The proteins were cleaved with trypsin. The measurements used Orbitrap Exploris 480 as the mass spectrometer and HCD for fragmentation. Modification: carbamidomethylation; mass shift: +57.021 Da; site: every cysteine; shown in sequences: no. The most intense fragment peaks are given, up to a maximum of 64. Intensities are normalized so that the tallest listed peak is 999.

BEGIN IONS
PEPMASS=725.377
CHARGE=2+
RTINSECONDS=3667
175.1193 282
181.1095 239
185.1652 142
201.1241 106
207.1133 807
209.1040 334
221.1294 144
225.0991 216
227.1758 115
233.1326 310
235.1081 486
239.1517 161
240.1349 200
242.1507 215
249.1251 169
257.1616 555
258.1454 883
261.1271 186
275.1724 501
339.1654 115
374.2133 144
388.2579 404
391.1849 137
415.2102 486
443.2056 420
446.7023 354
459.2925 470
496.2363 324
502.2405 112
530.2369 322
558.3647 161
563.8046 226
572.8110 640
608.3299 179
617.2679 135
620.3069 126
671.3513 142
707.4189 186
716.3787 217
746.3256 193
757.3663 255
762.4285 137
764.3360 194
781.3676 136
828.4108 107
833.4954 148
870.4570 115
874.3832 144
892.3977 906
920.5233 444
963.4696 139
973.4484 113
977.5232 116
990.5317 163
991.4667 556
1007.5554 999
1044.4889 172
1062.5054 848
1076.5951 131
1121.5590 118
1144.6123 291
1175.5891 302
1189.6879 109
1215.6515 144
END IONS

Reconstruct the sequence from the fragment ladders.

The neutral mass calculated from the precursor m/z 725.377 and charge 2+ is 1448.739 Da.

The y ladder begins at 19.018 (water plus a proton) and is read from the C-terminus:
y2 275.1724: +256.1546 = maybe K + Q; order not shown
y3 388.2579: +113.0855 = L/I
y4 459.2925: +71.0346 = A
y5 558.3647: +99.0722 = V
y7 833.4954: +275.1307 = maybe F + Q, or K + M(+15.99); order not shown
y8 920.5233: +87.0279 = S
y9 1007.5554: +87.0321 = S
y10 1144.6123: +137.0569 = H
y11 1215.6515: +71.0392 = A
Step from the last y ion to MH+: 234.10 = maybe A + Y, or F + S, or H + P; order not shown

b ladder from the N-terminus, baseline proton = 1.007:
b2 235.1081: +234.1008 = maybe A + Y, or F + S, or H + P; order not shown
b4 443.2056: +208.0975 = maybe A + H; order not shown
b5 530.2369: +87.0313 = S
b6 617.2679: +87.0310 = S
b7 764.3360: +147.0681 = F
b8 892.3977: +128.0617 = Q
b9 991.4667: +99.0690 = V
b10 1062.5054: +71.0387 = A
b11 1175.5891: +113.0837 = L/I
MH+ minus water minus the last b ion: 256.15 = maybe K + Q; order not shown

Together the steps give <234.1008>AHSSFQVAL<256.1546>, with each open stretch written as its mass. L is written for L/I.

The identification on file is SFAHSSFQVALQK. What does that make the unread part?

- SF: calculated 234.100, observed 234.1008
- QK: calculated 256.154, observed 256.1546
Whole peptide: calculated 1448.741 Da, measured 1448.739.

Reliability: firm, 99%
Annotation:
| m/z | ion |
|---|---|
| 181.1095 | int. AH-CO |
| 207.1133 | a2 |
| 209.1040 | int. AH |
| 225.0991 | int. HS |
| 235.1081 | b2 |
| 242.1507 | int. LQ |
| 257.1616 | y2-H2O |
| 258.1454 | y2-NH3 |
| 275.1724 | y2 |
| 388.2579 | y3 |
| 415.2102 | a4 |
| 443.2056 | b4 |
| 446.7023 | b8++ |
| 459.2925 | y4 |
| 496.2363 | b9++ |
| 502.2405 | a5 |
| 530.2369 | b5 |
| 558.3647 | y5 |
| 563.8046 | y10-H2O++ |
| 572.8110 | y10++ |
| 608.3299 | y11++ |
| 617.2679 | b6 |
| 716.3787 | p-H2O++ |
| 746.3256 | b7-H2O |
| 764.3360 | b7 |
| 833.4954 | y7 |
| 874.3832 | b8-H2O |
| 892.3977 | b8 |
| 920.5233 | y8 |
| 963.4696 | a9 |
| 973.4484 | b9-H2O |
| 990.5317 | y9-NH3 |
| 991.4667 | b9 |
| 1007.5554 | y9 |
| 1044.4889 | b10-H2O |
| 1062.5054 | b10 |
| 1144.6123 | y10 |
| 1175.5891 | b11 |
| 1215.6515 | y11 |